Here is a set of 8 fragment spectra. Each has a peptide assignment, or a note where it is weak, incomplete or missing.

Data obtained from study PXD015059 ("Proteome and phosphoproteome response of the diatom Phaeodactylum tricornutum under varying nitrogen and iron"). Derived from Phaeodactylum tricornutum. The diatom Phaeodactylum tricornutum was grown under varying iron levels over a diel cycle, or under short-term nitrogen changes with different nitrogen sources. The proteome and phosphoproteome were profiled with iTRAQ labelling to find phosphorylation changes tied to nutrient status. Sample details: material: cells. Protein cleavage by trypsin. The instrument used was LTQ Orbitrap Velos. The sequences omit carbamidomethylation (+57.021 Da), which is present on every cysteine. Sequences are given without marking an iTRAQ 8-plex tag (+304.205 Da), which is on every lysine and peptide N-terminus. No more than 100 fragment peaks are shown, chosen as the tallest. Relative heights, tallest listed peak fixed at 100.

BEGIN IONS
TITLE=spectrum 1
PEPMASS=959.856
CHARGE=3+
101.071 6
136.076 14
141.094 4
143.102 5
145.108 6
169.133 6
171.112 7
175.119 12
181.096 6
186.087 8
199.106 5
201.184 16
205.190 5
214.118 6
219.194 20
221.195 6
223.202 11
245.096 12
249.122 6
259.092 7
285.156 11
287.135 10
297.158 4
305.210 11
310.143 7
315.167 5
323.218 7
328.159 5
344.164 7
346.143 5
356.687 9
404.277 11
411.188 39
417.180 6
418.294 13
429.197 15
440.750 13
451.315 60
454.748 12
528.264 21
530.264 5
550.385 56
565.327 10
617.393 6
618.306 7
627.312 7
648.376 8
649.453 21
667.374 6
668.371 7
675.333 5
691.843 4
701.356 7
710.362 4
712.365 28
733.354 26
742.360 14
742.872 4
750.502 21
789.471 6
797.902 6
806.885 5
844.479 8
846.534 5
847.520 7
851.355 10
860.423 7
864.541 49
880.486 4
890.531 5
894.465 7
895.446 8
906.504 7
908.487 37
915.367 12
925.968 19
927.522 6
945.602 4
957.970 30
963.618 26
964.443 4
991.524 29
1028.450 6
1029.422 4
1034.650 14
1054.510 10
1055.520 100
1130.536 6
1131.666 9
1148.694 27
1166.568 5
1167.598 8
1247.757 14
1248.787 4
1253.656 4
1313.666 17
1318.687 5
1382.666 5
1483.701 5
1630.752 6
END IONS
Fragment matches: 451.315 -> y1 +K, 550.385 -> y2 +V, 649.453 -> y3 +V, 750.502 -> y4 +T, 864.541 -> y5 +N, 963.618 -> y6 +V, 1034.650 -> y7 +A, 1148.694 -> y8 +N, 1247.757 -> y9 +V, 418.294 -> b1 +L, 712.365 -> b3 +MM[+31.9898], 908.487 -> b5 +PV, 1055.520 -> b6 +M[+15.9949], 1382.666 -> b9 +PTE, 1483.701 -> b10 +T, 846.534 -> y5-H2O, 847.520 -> y5-NH3, 945.602 -> y6-H2O, 1131.666 -> y8-NH3, 991.524 -> b6-CH4SO, 880.486 -> a5, 171.112 -> internal AV, 181.096 -> internal PT-H2O, 186.087 -> internal NA, 199.106 -> internal PT, 214.118 -> internal VN, 245.096 -> internal M[+15.9949]P, 249.122 -> internal TF, 285.156 -> internal VNA, 315.167 -> internal VNT, 344.164 -> internal PVM[+15.9949], 346.143 -> internal M[+15.9949]PT, 429.197 -> internal PTET, 675.333 -> internal PTETFV, 305.210 -> intact tag
Potential peptides:
1) LMM[+31.9898]PVM[+15.9949]PTETFVNAVNTVVK (prob. 55%)
2) LM[+31.9898]MPVM[+15.9949]PTETFVNAVNTVVK (prob. 35%)
Positional isomers that this scan does not fully resolve.

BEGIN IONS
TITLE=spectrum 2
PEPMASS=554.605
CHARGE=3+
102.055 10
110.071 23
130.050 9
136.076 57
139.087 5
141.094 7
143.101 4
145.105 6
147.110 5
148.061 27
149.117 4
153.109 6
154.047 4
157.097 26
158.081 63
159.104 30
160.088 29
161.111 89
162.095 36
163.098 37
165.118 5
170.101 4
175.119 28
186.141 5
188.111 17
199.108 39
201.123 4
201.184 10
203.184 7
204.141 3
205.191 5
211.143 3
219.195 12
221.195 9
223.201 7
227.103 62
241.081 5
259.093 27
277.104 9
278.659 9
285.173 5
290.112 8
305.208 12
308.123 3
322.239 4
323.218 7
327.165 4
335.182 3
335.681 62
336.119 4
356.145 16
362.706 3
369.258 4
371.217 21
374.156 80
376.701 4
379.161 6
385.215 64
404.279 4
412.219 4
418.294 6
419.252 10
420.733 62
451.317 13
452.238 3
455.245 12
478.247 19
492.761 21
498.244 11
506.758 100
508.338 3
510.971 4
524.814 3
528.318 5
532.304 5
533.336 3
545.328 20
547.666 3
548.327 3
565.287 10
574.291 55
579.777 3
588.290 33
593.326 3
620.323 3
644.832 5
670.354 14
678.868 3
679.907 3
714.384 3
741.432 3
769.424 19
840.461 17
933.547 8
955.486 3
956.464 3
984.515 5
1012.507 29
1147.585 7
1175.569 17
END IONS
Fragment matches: 148.061 -> y1 +E, 277.104 -> y2 +E, 374.156 -> y3 +P, 419.252 -> b1 +N, 278.659 -> b2++ +H, 670.354 -> b3 +N, 335.681 -> b3++, 769.424 -> b4 +V, 385.215 -> b4++, 840.461 -> b5 +A, 420.733 -> b5++, 955.486 -> b6 +N[+0.9840], 478.247 -> b6++, 1012.507 -> b7 +G, 506.758 -> b7++, 1175.569 -> b8 +Y, 588.290 -> b8++, 644.832 -> b9++ +L, 130.050 -> y1-H2O, 259.093 -> y2-H2O, 356.145 -> y3-H2O, 327.165 -> b3-NH3++, 376.701 -> b4-NH3++, 412.219 -> b5-NH3++, 498.244 -> b7-NH3++, 579.777 -> b8-NH3++, 528.318 -> a2, 741.432 -> a4, 984.515 -> a7, 199.108 -> internal PE-CO, 211.143 -> internal LP, 227.103 -> internal PE, 336.119 -> internal N[+0.9840]GY, 102.055 -> immonium E, 110.071 -> immonium H, 136.076 -> immonium Y
Potential peptides:
1) NHNVAN[+0.9840]GYLPEE (prob. 99%)

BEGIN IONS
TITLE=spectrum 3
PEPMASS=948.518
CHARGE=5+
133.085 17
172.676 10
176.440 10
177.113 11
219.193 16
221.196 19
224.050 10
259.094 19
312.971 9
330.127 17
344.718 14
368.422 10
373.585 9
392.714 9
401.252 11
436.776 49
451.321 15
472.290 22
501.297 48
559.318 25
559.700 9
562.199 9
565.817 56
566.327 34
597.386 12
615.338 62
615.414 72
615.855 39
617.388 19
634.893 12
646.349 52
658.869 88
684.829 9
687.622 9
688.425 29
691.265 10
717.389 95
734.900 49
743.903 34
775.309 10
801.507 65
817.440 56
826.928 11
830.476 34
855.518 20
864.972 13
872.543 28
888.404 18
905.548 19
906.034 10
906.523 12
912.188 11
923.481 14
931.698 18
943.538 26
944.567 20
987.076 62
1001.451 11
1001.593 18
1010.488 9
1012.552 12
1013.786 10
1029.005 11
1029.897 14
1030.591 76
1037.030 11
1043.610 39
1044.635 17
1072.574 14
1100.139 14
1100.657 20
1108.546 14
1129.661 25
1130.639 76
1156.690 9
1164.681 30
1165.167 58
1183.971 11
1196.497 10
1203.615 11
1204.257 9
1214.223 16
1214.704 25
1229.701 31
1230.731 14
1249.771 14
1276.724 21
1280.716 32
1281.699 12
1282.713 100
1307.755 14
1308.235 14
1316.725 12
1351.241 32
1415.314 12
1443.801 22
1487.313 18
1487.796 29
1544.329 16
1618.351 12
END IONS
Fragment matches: 472.290 -> y4, 559.318 -> y5 +S, 646.349 -> y6 +S, 717.389 -> y7 +A, 830.476 -> y8 +I, 1030.591 -> y10 +SL, 1129.661 -> y11 +V, 1276.724 -> y12 +F, 905.548 -> y14++ +TK, 987.076 -> y15++ +Y, 1043.610 -> y16++ +L, 1100.139 -> y17++ +L, 1164.681 -> y18++ +E, 1214.223 -> y19++ +V, 1443.801 -> y24++, 1487.313 -> y25++ +S, 617.388 -> b3 +QAL, 688.425 -> b4 +A, 801.507 -> b5 +I, 872.543 -> b6 +A, 1001.593 -> b7 +E, 1130.639 -> b8 +E, 1229.701 -> b9 +V, 1316.725 -> b10 +S, 855.518 -> b6-NH3, 1487.796 -> b12-NH3, 330.127 -> internal AEE
Potential peptides:
1) QALAIAEEVSSTFLSGESDAVELLYTKFVSLIASSPSIR picked at isotope +1 (prob. 99%)

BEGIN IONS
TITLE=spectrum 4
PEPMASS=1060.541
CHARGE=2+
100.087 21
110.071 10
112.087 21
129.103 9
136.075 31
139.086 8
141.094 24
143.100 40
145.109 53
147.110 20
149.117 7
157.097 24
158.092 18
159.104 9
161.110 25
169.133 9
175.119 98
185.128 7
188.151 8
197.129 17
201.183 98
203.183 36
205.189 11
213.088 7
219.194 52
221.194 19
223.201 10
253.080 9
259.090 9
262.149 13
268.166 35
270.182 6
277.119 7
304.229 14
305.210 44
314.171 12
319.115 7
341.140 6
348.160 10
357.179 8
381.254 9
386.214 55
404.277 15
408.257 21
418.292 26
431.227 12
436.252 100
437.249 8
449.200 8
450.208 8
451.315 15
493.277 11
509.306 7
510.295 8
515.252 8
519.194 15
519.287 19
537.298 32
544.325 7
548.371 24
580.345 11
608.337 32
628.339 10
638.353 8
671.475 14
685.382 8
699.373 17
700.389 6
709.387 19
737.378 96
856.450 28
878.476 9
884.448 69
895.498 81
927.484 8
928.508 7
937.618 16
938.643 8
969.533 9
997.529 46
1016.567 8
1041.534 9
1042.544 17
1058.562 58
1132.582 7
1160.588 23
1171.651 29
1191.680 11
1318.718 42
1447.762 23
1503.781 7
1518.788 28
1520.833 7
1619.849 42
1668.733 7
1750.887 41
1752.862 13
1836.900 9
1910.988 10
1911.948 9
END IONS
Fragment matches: 175.119 -> y1 +R, 450.208 -> y4 +AGM[+15.9949], 436.252 -> b1 +M, 537.298 -> b2 +T, 608.337 -> b3 +A, 737.378 -> b4 +E, 884.448 -> b5 +F, 997.529 -> b6 +I, 1160.588 -> b7 +Y, 158.092 -> y1-NH3, 386.214 -> y4-CH4SO, 515.252 -> y5-CH4SO, 628.339 -> y6-CH4SO, 699.373 -> y7-CH4SO, 895.498 -> y9-CH4SO, 1058.562 -> y10-CH4SO, 1171.651 -> y11-CH4SO, 1318.718 -> y12-CH4SO, 1447.762 -> y13-CH4SO, 1518.788 -> y14-CH4SO, 519.287 -> b2-H2O, 408.257 -> a1, 509.306 -> a2, 580.345 -> a3, 709.387 -> a4, 856.450 -> a5, 969.533 -> a6, 268.166 -> internal PVA, 314.171 -> internal AIE, 431.227 -> internal YPVA, 449.200 -> internal TAEF, 112.087 -> immonium R-NH3, 136.075 -> immonium Y, 305.210 -> intact tag
Potential peptides:
1) MTAEFIYPVAIEAGM[+15.9949]R picked at isotope +1 (prob. 99%)

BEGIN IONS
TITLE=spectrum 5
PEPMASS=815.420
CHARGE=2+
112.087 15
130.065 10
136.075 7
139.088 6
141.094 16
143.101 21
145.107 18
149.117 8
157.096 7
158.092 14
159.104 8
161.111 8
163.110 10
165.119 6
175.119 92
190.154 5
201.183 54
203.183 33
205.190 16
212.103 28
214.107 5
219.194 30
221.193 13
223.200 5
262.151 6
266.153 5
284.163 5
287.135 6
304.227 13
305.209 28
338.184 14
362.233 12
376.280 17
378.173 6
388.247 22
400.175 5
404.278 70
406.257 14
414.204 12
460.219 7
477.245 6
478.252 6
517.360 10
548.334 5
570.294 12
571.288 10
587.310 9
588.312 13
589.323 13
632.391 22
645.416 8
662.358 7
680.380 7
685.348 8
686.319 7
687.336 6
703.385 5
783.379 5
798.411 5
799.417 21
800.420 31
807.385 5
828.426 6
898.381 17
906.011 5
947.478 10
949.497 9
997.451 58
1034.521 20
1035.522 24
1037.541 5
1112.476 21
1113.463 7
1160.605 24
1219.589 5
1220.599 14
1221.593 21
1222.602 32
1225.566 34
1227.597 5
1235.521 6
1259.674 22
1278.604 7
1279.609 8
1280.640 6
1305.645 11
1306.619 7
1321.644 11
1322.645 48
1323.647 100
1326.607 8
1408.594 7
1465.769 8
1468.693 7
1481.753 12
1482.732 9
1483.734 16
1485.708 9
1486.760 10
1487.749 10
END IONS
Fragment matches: 175.119 -> y1 +R, 262.151 -> y2 +S, 477.245 -> y5 +GGT, 898.381 -> y9, 997.451 -> y10 +V, 1112.476 -> y11 +D, 1225.566 -> y12 +L, 404.278 -> b1 +V, 517.360 -> b2 +L, 632.391 -> b3 +D, 158.092 -> y1-NH3, 460.219 -> y5-NH3, 112.087 -> immonium R-NH3
Potential peptides:
1) VLDVGCGFGGTSR picked at isotope +1 (prob. 99%)

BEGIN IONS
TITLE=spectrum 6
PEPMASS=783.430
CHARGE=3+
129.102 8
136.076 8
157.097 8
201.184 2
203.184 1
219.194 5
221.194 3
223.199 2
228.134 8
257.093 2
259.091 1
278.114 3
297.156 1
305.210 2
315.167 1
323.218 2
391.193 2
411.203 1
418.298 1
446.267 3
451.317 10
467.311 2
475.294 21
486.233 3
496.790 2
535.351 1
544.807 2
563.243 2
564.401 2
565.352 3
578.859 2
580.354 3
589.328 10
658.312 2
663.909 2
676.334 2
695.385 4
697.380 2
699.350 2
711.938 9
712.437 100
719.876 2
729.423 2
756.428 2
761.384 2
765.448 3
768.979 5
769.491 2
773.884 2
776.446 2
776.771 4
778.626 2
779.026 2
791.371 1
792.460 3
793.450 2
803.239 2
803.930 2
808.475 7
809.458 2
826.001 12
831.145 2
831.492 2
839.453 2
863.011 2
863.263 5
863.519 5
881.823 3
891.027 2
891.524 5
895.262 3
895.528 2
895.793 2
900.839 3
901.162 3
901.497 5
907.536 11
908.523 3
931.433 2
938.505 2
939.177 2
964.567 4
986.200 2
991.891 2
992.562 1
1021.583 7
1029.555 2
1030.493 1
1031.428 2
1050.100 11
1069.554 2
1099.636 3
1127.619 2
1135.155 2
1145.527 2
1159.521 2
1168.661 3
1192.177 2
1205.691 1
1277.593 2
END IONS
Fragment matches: 451.317 -> y1 +K, 580.354 -> y2 +E, 695.385 -> y3 +D, 808.475 -> y4 +L, 907.536 -> y5 +V, 964.567 -> y6 +G, 1021.583 -> y7 +G, 1168.661 -> y8 +F, 792.460 -> b5, 891.524 -> b6 +V, 992.562 -> b7 +T, 776.446 -> prec-H2O+++, 776.771 -> prec-NH3+++, 305.210 -> intact tag
Potential peptides:
1) SPGFVVTNAFGGVLDEK picked at isotope +3 (prob. 80%)
2) SPGFVVTN[+0.9840]AFGGVLDEK picked at isotope +2 (prob. 10%)
The extra dalton could be deamidation or an isotope peak.

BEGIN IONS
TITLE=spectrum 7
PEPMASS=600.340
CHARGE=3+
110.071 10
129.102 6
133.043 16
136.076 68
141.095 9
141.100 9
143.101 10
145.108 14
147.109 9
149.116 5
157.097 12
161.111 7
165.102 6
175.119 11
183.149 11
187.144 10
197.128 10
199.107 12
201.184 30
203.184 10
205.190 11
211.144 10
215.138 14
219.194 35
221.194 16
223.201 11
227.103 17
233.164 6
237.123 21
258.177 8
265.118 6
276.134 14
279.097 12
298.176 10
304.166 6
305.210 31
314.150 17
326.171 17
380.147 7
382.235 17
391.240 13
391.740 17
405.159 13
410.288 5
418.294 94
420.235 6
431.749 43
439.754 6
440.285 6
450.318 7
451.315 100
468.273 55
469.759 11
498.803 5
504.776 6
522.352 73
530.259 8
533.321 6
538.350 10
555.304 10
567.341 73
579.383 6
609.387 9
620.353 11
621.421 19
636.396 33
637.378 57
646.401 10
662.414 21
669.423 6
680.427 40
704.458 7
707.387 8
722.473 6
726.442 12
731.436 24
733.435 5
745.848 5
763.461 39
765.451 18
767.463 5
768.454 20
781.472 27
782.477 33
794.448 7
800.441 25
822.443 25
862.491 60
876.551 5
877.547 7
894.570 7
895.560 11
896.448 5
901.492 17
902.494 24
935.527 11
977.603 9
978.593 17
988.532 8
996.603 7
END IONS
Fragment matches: 451.315 -> y1 +K, 522.352 -> y2 +A, 636.396 -> y4 +GG, 862.491 -> y6 +PE, 431.749 -> y6++, 418.294 -> b1 +L, 662.414 -> b3 +PF, 822.443 -> b4 +C, 935.527 -> b5 +I, 794.448 -> a4, 405.159 -> internal PFC, 133.043 -> immonium C(cam), 305.210 -> intact tag
Potential peptides:
1) LPFCIPEGGAK picked at isotope +2 (prob. 99%)

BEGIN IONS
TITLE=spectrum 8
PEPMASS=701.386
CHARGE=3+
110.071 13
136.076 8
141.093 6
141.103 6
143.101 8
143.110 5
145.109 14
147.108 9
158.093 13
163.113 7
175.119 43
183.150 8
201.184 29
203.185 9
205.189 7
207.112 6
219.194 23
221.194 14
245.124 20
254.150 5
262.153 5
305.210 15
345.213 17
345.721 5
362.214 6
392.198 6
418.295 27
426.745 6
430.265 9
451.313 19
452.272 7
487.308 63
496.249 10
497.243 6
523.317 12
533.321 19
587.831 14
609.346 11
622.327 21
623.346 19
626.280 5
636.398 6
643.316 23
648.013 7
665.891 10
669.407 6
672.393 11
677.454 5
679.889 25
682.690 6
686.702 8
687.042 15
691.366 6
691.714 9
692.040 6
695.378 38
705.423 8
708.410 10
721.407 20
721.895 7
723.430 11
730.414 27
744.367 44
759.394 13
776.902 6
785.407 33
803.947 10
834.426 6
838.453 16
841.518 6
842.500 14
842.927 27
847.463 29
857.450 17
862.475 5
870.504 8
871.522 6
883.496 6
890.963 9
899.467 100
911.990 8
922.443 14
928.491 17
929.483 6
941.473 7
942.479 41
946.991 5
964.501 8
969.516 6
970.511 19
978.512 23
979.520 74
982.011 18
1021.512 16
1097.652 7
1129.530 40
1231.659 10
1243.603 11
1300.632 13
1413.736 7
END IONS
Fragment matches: 175.119 -> y1 +R, 262.153 -> y2 +S, 496.249 -> y4 +SF, 643.316 -> y5 +F, 744.367 -> y6 +T, 857.450 -> y7 +L, 928.491 -> y8 +A, 1243.603 -> y10 +PW[+31.9898], 1300.632 -> y11 +G, 1413.736 -> y12 +L, 785.407 -> y13++ +R, 842.927 -> y14++ +D, 418.295 -> b1 +I, 533.321 -> b2 +D, 345.213 -> b3++ +R, 430.265 -> b5++ +LG, 587.831 -> b7++ +PW[+31.9898], 623.346 -> b8++ +A, 679.889 -> b9++ +L, 730.414 -> b10++ +T, 803.947 -> b11++ +F, 847.463 -> b12++ +S, 964.501 -> b14++ +FS, 158.093 -> y1-NH3, 245.124 -> y2-NH3, 392.198 -> y3-NH3, 1129.530 -> y9-NH3, 776.902 -> y13-NH3++, 834.426 -> y14-NH3++, 672.393 -> b3-NH3, 841.518 -> b5-H2O, 842.500 -> b5-NH3, 721.407 -> b10-H2O++, 721.895 -> b10-NH3++, 838.453 -> b12-H2O++, 911.990 -> b13-H2O++, 695.378 -> prec-H2O+++, 305.210 -> intact tag
Potential peptides:
1) IDRLGPW[+31.9898]ALTFSFSR (prob. 90%)